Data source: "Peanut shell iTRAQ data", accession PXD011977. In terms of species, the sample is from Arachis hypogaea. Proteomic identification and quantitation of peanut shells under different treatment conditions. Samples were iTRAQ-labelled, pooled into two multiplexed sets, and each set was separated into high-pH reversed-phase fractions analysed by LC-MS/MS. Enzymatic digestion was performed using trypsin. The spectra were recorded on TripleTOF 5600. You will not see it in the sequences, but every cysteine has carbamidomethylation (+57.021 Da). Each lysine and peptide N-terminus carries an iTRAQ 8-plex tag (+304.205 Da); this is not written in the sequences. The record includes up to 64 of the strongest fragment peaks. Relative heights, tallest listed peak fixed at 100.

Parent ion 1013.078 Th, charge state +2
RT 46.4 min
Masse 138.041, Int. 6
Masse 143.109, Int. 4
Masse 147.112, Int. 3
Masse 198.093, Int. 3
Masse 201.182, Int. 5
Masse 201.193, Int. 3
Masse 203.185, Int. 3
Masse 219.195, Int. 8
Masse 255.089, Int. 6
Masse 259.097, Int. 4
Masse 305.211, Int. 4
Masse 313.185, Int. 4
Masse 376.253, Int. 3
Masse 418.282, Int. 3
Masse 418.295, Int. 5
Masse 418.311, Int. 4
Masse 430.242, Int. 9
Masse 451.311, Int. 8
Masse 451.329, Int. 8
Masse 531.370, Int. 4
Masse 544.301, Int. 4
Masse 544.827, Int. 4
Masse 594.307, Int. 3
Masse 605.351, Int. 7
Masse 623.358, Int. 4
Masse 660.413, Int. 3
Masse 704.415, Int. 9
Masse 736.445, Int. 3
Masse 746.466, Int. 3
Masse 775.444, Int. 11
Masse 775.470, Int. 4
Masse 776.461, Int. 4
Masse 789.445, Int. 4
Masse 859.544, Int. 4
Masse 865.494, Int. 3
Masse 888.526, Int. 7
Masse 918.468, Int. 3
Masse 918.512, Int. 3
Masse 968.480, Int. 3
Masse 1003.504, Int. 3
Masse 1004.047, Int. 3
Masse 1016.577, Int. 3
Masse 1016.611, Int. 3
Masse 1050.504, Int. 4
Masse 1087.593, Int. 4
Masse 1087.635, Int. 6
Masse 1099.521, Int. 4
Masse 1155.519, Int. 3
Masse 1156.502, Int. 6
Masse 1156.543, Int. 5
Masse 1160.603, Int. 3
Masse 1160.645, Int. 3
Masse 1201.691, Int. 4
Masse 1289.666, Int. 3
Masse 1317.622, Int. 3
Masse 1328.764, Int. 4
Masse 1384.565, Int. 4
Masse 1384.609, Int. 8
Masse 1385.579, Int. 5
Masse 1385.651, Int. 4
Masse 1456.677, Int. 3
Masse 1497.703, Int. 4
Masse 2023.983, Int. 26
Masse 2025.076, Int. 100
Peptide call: LIEEELEELGDK
Posterior probability: 90%
Formula: C75[13C]14H149N19[15N]2O31; Calculated monoisotopic mass: 2024.1139 Da; Intensity explained: 14%; Stretches of unproven order: L6-E7, G10-D11
Interpreted peaks: 451.311 = y1+; 623.358 = y3+; 736.445 = y4+; 865.494 = y5+; 418.295 = b1+; 531.370 = b2+; 660.413 = b3+; 789.445 = b4+; 918.512 = b5+; 1160.645 = b7+; 1289.666 = b8+; 605.351 = y3-H2O+; 1004.047 = p-H2O++; 305.211 = intact tag